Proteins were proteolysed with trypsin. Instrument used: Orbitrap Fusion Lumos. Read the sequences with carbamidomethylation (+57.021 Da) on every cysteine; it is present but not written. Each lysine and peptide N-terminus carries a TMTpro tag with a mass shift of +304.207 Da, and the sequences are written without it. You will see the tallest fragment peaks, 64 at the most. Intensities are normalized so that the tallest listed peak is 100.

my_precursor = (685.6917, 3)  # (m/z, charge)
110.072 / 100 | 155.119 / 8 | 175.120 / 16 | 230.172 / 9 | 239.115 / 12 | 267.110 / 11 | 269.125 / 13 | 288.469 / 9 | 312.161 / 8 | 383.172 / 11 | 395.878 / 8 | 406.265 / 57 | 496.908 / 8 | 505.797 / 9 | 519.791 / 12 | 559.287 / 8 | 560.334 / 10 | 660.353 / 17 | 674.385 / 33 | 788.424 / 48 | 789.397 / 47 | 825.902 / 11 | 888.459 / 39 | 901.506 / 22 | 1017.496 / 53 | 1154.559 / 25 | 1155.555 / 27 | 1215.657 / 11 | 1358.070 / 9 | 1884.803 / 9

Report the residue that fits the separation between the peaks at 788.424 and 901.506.
The step is 113.082; leucine or isoleucine (L/I) has residue mass 113.084 and matches it.

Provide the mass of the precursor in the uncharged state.
2054.053 Da = 3 × (m/z − 1.00728).

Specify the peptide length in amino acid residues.
16 residues.

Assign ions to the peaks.
175.120	y_1
559.287	y_5
660.353	y_6
789.397	y_7
888.459	y_8
1017.496	y_9
1154.559	y_10
406.265	b_1
560.334	b_3
674.385	b_4
788.424	b_5
901.506	b_6
519.791	b_7++
239.115	internal HE-CO
267.110	internal HE
269.125	internal PGN
383.172	internal PGNN
110.072	imm H
1155.555	y_10 isotope

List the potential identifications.
1. TPGNNLHEVETAQGQR (near certain)

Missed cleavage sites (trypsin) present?
No.